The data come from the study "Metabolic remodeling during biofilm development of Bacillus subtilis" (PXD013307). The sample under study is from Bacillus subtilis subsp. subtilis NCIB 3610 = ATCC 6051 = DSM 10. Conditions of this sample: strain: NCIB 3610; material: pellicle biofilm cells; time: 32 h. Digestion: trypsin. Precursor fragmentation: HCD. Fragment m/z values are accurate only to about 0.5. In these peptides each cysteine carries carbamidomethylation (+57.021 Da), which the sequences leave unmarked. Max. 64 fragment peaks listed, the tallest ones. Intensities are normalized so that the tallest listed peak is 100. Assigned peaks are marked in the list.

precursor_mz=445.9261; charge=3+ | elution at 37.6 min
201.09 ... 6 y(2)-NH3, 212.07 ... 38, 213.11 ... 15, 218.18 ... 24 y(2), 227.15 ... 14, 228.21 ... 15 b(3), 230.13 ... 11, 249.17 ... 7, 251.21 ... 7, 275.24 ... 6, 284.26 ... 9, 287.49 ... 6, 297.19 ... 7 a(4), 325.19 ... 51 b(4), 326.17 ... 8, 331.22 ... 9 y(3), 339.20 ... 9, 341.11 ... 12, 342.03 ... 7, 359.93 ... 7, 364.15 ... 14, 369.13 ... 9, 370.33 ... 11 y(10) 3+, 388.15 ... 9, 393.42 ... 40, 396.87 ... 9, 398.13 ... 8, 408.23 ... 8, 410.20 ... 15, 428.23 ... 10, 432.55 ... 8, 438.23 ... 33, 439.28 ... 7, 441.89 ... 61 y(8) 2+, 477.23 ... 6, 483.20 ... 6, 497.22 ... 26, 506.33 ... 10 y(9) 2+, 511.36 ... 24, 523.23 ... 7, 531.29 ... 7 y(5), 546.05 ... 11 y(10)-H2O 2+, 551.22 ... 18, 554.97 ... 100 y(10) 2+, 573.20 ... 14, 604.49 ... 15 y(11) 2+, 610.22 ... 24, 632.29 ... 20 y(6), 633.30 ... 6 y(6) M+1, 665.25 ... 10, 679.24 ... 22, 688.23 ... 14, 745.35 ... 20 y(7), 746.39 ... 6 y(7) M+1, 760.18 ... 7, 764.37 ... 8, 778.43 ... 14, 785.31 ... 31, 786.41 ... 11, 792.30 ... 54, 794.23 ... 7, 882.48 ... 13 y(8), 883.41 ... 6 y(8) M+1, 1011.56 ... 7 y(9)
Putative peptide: GAVPEHLTSLIAK, confident, 99%
Mods: none
Formula: C60H102N16O18
Theoretical neutral mass: 1334.7558 Da
Mass error: +0.5 ppm
Share of listed intensity explained: 39%
Backbone bonds with an ion: 9 of 12
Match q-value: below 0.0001
Protein: UDP-N-acetylglucosamine 1-carboxyvinyltransferase 1 (murAA, P70965)
Residues: 255-267
Organism: Bacillus subtilis
Precursor neutral mass: 1334.756 Da